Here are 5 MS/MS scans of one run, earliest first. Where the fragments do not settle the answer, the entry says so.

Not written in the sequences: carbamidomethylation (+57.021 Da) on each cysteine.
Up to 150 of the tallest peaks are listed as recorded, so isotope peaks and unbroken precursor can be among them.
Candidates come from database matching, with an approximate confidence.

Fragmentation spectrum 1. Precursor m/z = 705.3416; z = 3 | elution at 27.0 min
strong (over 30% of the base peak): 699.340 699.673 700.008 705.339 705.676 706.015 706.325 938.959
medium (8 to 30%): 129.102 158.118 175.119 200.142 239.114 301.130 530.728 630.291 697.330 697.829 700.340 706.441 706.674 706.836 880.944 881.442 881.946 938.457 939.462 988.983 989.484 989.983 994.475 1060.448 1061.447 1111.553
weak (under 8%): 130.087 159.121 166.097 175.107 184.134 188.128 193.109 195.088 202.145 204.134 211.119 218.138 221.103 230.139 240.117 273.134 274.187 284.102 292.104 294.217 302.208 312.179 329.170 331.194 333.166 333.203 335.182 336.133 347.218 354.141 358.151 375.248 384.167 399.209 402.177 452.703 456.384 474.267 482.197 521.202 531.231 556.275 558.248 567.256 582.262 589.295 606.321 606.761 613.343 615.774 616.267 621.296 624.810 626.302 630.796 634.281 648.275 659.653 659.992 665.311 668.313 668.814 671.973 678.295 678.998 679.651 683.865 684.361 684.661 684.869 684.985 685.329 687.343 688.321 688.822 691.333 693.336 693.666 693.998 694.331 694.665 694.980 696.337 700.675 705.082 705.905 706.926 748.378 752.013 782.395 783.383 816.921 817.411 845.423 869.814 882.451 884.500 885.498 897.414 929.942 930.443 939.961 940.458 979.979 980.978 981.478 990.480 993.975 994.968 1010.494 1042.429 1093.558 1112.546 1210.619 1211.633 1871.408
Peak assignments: 175.119 [y1], 312.179 [y2], 399.209 [y3], 613.343 [y5], 884.500 [y8], 1210.619 [y12], 683.865 [y13 2+], 748.378 [y14 2+], 816.921 [y15 2+], 880.944 [y17 2+], 938.457 [y18 2+], 988.983 [y19 2+], 659.653 [y19 3+], 239.114 [b2], 354.141 [b3], 482.197 [b5], 452.703 [b8 2+], 558.248 [b11 2+], 615.774 [b12 2+], 929.942 [y18-NH3 2+], 979.979 [y19-H2O 2+], 221.103 [b2-H2O], 336.133 [b3-H2O], 301.130 [b6-H2O 2+], 606.761 [b12-H2O 2+], 211.119 [a2], 699.340 [p-H2O 3+], 699.673 [p-NH3 3+], 705.339 [p 3+], 240.117 [b2 13C], 659.992 [y19 3+ 13C], 684.361 [y13 2+ 13C], 684.869 [y13 2+ 13C2], 700.008 [p-NH3 3+ 13C], 700.340 [p-NH3 3+ 13C2], 700.675 [p-NH3 3+ 13C3], 705.676 [p 3+ 13C], 706.015 [p 3+ 13C2], 881.442 [y17 2+ 13C], 881.946 [y17 2+ 13C2], 882.451 [y17 2+ 13C3], 885.498 [y8 13C], 930.443 [y18-NH3 2+ 13C], 938.959 [y18 2+ 13C], 939.462 [y18 2+ 13C2], 939.961 [y18 2+ 13C3], 989.484 [y19 2+ 13C], 989.983 [y19 2+ 13C2], 990.480 [y19 2+ 13C3], 1211.633 [y12 13C]
Proposed sequence: HTDGAHERPGGDATVTISHR (firm)
Source protein: Bifunctional methylenetetrahydrofolate dehydrogenase/cyclohydrolase, mitochondrial (MTHFD2, P13995) | Observed mass: 2113.003 Da | Order not shown by the fragments: G4-A5, P9-G11, A13-V15, T16-I17

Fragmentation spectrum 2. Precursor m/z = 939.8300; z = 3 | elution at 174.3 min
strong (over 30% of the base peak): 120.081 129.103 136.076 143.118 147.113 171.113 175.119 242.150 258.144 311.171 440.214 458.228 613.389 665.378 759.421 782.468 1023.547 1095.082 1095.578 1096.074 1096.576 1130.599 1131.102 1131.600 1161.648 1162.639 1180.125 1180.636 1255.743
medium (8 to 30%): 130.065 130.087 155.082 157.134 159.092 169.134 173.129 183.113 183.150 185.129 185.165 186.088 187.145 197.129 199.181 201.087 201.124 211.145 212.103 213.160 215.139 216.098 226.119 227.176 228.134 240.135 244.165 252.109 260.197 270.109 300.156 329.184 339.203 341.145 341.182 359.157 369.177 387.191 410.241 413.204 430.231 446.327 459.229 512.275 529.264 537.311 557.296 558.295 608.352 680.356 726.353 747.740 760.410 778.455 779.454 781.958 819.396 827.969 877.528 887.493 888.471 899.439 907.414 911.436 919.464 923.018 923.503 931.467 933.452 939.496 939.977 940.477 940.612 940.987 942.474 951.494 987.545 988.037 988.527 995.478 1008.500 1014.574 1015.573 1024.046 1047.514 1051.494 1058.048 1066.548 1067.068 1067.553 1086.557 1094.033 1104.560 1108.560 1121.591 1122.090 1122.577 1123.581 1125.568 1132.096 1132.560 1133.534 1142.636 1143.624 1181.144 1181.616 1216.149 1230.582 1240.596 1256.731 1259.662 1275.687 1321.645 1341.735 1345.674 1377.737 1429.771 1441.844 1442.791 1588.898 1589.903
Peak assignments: 147.113 [y1], 537.311 [y5], 608.352 [y6], 665.378 [y7], 778.455 [y8], 877.528 [y9], 1014.574 [y10], 1142.636 [y11], 1255.743 [y12], 1441.844 [y14], 1588.898 [y15], 887.493 [y17 2+], 923.018 [y18 2+], 987.545 [y19 2+], 1066.548 [y21 2+], 1095.082 [y22 2+], 1130.599 [y23 2+], 1180.125 [y24 2+], 171.113 [b2], 300.156 [b3], 387.191 [b4], 458.228 [b5], 557.296 [b6], 129.103 [y1-H2O], 130.087 [y1-NH3], 1058.048 [y21-NH3 2+], 1086.557 [y22-NH3 2+], 1121.591 [y23-H2O 2+], 369.177 [b4-H2O], 440.214 [b5-H2O], 1067.553 [b22-H2O 2+], 143.118 [a2], 430.231 [a5], 939.496 [p 3+], 186.088 [internal GAG], 216.098 [internal AGS], 226.119 [internal AGP], 228.134 [internal VAG], 240.135 [internal SAV-H2O], 242.150 [internal AVA], 258.144 [internal SAV], 329.184 [internal SAVA], 359.157 [internal AESA], 120.081 [imm. F], 459.229 [b5 13C], 558.295 [b6 13C], 779.454 [y8 13C], 1015.573 [y10 13C], 1095.578 [y22 2+ 13C], 1096.074 [y22 2+ 13C2], 1096.576 [y22 2+ 13C3], 1122.090 [y23-H2O 2+ 13C], 1131.102 [y23 2+ 13C], 1131.600 [y23 2+ 13C2], 1132.096 [y23 2+ 13C3], 1180.636 [y24 2+ 13C], 1181.144 [y24 2+ 13C2], 1589.903 [y15 13C]
Proposed sequence: VAESAVAGSAEANAFSVLQHVLGAGPHVK isolated at M+1 (fair) / VAESAVAGSAEAN[Deamidated]AFSVLQHVLGAGPHVK (speculative)
Either deamidation, or the instrument picked a heavier isotope.
Source protein: Cytochrome b-c1 complex subunit 2, mitochondrial (UQCRC2, P22695) | Observed mass: 2816.468 Da (M+1 peak)

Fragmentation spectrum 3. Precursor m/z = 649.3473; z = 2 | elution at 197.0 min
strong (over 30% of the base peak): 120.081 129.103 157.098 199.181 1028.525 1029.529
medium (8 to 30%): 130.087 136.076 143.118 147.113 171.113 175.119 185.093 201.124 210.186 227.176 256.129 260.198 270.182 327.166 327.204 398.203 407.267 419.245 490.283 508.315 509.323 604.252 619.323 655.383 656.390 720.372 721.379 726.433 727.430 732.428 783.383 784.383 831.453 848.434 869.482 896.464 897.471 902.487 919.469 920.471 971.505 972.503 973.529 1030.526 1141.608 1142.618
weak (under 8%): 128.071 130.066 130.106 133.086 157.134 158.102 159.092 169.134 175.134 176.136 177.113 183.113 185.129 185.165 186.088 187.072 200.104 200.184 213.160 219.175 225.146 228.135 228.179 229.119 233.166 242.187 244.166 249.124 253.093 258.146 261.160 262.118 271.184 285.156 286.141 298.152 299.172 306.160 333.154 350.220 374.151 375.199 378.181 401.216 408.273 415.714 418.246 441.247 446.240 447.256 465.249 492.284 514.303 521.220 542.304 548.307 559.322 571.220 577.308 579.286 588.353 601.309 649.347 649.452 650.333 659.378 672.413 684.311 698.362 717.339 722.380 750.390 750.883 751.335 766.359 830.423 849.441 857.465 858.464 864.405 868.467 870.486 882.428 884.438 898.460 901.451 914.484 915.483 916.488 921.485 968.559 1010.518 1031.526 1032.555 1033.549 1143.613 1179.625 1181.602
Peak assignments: 147.113 [y1], 260.198 [y2], 407.267 [y3], 508.315 [y4], 655.383 [y5], 857.465 [y7], 914.484 [y8], 971.505 [y9], 1028.525 [y10], 1141.608 [y11], 157.098 [b1], 270.182 [b2], 327.204 [b3], 441.247 [b5], 130.087 [y1-NH3], 1010.518 [y10-H2O], 129.103 [a1], 242.187 [a2], 143.118 [internal IG-CO], 171.113 [internal IG], 228.135 [internal IGG], 233.166 [internal FL-CO], 249.124 [internal FT], 261.160 [internal FL], 285.156 [internal IGGG], 120.081 [imm. F], 130.106 [a1 13C], 158.102 [b1 13C], 271.184 [b2 13C], 408.273 [y3 13C], 509.323 [y4 13C], 656.390 [y5 13C], 858.464 [y7 13C], 915.483 [y8 13C], 916.488 [y8 13C2], 972.503 [y9 13C], 1029.529 [y10 13C], 1030.526 [y10 13C2], 1031.526 [y10 13C3], 1142.618 [y11 13C], 1143.613 [y11 13C2]
Proposed sequence: [Carbamyl]-IIGGGMAFTFLK (good)
Source protein: Phosphoglycerate kinase 1 (PGK1, P00558) | Observed mass: 1296.680 Da | Order not shown by the fragments: M6-A7

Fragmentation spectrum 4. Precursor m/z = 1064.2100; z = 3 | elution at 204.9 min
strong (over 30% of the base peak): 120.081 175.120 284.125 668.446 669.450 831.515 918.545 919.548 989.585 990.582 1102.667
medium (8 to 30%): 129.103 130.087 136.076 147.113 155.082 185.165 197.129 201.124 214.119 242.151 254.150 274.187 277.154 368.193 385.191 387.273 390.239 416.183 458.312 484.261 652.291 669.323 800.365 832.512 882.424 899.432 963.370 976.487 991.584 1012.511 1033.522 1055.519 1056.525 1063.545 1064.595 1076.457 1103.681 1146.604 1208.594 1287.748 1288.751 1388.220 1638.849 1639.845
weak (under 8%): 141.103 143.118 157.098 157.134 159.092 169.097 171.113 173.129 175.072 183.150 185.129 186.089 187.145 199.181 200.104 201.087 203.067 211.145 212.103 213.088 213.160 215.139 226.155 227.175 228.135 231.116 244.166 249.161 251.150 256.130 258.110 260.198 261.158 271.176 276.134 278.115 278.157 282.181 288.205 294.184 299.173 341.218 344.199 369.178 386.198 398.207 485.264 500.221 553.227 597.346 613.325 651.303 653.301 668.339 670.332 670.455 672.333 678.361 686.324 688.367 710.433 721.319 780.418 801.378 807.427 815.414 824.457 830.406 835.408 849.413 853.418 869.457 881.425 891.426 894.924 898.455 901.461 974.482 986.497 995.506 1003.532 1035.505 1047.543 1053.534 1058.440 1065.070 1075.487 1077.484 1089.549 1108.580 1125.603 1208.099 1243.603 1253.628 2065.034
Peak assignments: 175.120 [y1], 274.187 [y2], 387.273 [y3], 458.312 [y4], 668.446 [y6], 831.515 [y7], 918.545 [y8], 989.585 [y9], 1102.667 [y10], 1287.748 [y12], 398.207 [b4], 1053.534 [y20-H2O 2+], 1388.220 [y27-H2O 2+], 169.097 [b2-H2O], 284.125 [b3-NH3], 129.103 [internal GV-CO], 143.118 [internal LG-CO], 155.082 [internal PG], 157.098 [internal GV], 157.134 [internal AL-CO], 171.113 [internal LG], 173.129 [internal LS-CO], 175.072 [internal SS], 183.150 [internal PL-CO], 185.129 [internal AL], 185.165 [internal VL-CO], 186.089 [internal GQ], 199.181 [internal LL-CO], 201.124 [internal LS], 211.145 [internal PL], 212.103 [internal NP], 213.160 [internal VL], 214.119 [internal VN], 227.175 [internal LL], 231.116 [internal VM], 242.151 [internal QL], 254.150 [internal PGV], 282.181 [internal PLA], 299.173 [internal GQL], 344.199 [internal MVL], 368.193 [internal VNPG], 385.191 [internal PGVM], 484.261 [internal PGVMV], 597.346 [internal PGVMVL], 136.076 [imm. Y], 386.198 [internal PGVM 13C], 485.264 [internal PGVMV 13C], 669.450 [y6 13C], 670.455 [y6 13C2], 832.512 [y7 13C], 919.548 [y8 13C], 990.582 [y9 13C], 991.584 [y9 13C2], 1288.751 [y12 13C]
Proposed sequence: SVNPGVMVLLGCGALSSTCGQLASYPLALVR (good)
Source protein: Mitochondrial adenyl nucleotide antiporter SLC25A24 (SLC25A24, Q6NUK1) | Observed mass: 3189.608 Da | Order not shown by the fragments: S1-P4, G5-C19, G20-Q21, P26-L27

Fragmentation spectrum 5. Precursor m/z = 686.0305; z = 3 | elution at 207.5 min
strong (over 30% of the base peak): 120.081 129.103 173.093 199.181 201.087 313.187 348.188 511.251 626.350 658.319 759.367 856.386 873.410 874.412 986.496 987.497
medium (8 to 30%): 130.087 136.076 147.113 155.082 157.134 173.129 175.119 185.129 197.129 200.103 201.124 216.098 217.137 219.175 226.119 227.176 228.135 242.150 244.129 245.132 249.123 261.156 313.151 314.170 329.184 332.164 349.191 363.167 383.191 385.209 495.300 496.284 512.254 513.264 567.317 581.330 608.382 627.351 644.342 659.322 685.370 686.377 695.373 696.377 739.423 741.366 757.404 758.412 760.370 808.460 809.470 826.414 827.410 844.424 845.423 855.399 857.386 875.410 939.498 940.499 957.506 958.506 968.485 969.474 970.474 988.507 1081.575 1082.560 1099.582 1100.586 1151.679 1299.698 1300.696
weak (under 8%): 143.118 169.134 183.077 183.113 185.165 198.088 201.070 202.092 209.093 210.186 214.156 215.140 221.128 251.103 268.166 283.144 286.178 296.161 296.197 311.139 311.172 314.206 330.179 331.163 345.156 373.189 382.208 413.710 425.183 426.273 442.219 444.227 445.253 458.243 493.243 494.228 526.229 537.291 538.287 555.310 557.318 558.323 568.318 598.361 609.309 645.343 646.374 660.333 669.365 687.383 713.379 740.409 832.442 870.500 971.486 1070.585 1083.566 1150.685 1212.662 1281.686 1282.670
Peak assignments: 147.113 [y1], 261.156 [y2], 348.188 [y3], 511.251 [y4], 658.319 [y5], 759.367 [y6], 873.410 [y7], 986.496 [y8], 1099.582 [y9], 1212.662 [y10], 1299.698 [y11], 201.087 [b2], 314.170 [b3], 385.209 [b4], 513.264 [b5], 626.350 [b6], 844.424 [b8], 957.506 [b9], 1070.585 [b10], 129.103 [y1-H2O], 130.087 [y1-NH3], 244.129 [y2-NH3], 330.179 [y3-H2O], 331.163 [y3-NH3], 493.243 [y4-H2O], 494.228 [y4-NH3], 855.399 [y7-H2O], 856.386 [y7-NH3], 968.485 [y8-H2O], 969.474 [y8-NH3], 1081.575 [y9-H2O], 1082.560 [y9-NH3], 1281.686 [y11-H2O], 1282.670 [y11-NH3], 183.077 [b2-H2O], 296.161 [b3-H2O], 826.414 [b8-H2O], 939.498 [b9-H2O], 173.093 [a2], 286.178 [a3], 598.361 [a6], 157.134 [internal IA-CO], 173.129 [internal SL-CO], 183.113 [internal SL-H2O], 185.129 [internal IA], 198.088 [internal NT-H2O], 199.181 [internal LI-CO], 200.103 [internal AQ], 201.124 [internal SL], 214.156 [internal QL-CO], 216.098 [internal NT], 217.137 [internal LM-CO], 221.128 [internal TF-CO], 227.176 [internal LI], 228.135 [internal IN], 242.150 [internal QL], 245.132 [internal LM], 249.123 [internal TF], 251.103 [internal YS], 283.144 [internal FY-CO], 296.197 [internal SLI-H2O], 311.139 [internal FY], 311.172 [internal INT-H2O], 313.187 [internal IAQ], 314.206 [internal SLI], 329.184 [internal INT], 332.164 [internal LMS], 345.156 [internal NTF-H2O], 363.167 [internal NTF], 373.189 [internal QLM], 426.273 [internal IAQL], 444.227 [internal AQLM], 526.229 [internal NTFY], 120.081 [imm. F], 136.076 [imm. Y], 202.092 [b2 13C], 349.191 [y3 13C], 512.254 [y4 13C], 627.351 [b6 13C], 659.322 [y5 13C], 760.370 [y6 13C], 827.410 [b8-H2O 13C], 845.423 [b8 13C], 857.386 [y7-NH3 13C], 874.412 [y7 13C], 875.410 [y7 13C2], 940.499 [b9-H2O 13C], 958.506 [b9 13C], 970.474 [y8-NH3 13C], 971.486 [y8-NH3 13C2], 987.497 [y8 13C], 988.507 [y8 13C2], 1083.566 [y9-NH3 13C], 1100.586 [y9 13C], 1300.696 [y11 13C]
Proposed sequence: AEIAQLMSLIINTFYSNK (firm)
Observed mass: 2055.070 Da | Order not shown by the fragments: A1-E2

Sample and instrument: Source organism: Homo sapiens. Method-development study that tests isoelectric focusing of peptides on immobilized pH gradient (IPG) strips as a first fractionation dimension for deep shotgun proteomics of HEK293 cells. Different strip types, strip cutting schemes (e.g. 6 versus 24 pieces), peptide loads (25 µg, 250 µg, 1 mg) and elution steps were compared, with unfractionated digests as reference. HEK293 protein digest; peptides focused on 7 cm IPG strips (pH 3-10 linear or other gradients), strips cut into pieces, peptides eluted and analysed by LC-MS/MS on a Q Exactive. The sample: run type: fraction series; strain: HEK293; material: cells; dose: 250 µg peptide; fraction: 05. Frag. method: HCD.